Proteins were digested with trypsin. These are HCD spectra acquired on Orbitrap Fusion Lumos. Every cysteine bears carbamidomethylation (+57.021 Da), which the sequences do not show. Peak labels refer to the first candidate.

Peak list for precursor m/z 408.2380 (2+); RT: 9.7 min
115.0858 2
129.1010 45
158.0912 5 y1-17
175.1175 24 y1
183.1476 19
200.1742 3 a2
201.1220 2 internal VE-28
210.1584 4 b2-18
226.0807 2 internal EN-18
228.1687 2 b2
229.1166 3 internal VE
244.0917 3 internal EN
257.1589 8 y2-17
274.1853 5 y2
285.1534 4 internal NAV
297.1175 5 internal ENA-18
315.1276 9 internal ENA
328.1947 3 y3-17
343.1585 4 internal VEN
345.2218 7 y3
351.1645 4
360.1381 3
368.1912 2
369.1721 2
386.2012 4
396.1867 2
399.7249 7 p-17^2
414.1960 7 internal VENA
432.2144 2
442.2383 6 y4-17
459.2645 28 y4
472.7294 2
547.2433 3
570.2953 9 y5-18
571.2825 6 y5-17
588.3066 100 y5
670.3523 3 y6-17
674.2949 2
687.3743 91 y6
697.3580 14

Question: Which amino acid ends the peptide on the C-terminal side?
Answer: Residue: arginine (R).

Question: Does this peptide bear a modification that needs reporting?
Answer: Negative.

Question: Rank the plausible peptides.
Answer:
- KVENAVR: very strong, 99%